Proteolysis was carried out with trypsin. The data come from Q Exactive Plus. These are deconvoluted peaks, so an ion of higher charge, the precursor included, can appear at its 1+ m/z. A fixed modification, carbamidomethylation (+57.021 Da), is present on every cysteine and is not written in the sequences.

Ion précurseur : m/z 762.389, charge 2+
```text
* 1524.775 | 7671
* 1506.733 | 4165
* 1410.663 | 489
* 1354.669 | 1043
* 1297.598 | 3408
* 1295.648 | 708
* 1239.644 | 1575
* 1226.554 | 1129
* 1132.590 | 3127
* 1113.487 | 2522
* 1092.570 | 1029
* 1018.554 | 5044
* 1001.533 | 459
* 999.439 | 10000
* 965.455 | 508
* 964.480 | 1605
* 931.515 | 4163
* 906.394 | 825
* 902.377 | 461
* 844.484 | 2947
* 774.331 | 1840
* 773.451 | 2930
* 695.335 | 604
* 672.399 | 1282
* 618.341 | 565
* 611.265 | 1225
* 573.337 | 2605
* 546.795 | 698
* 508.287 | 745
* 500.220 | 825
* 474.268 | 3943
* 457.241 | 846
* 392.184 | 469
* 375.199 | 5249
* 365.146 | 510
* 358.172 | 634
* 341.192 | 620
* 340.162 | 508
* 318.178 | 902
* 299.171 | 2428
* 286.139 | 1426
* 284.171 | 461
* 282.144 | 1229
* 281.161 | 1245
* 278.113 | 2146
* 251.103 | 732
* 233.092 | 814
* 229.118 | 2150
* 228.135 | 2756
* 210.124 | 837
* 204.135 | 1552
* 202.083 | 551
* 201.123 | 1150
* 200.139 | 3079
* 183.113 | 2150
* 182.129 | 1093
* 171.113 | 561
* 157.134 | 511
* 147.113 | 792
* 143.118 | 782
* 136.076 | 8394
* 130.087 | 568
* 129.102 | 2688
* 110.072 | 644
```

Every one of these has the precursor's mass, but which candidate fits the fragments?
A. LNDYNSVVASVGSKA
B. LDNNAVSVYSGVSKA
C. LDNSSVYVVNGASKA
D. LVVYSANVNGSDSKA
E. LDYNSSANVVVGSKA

Option E. Matched b and y ions per candidate: 3 for A, 3 for B, 3 for C, 1 for D and 9 for E.

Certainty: almost certain, 99%
Labelled peaks: 773.451 y(8) | 844.484 y(9) | 931.515 y(10) | 1018.554 y(11) | 1132.590 y(12) | 1295.648 y(13) | 1410.663 y(14) | 229.118 b(2) | 392.184 b(3) | 200.139 y(2)-H2O | 1001.533 y(11)-NH3 | 201.123 a(2) | 365.146 int YNS | 136.076 imm(Y)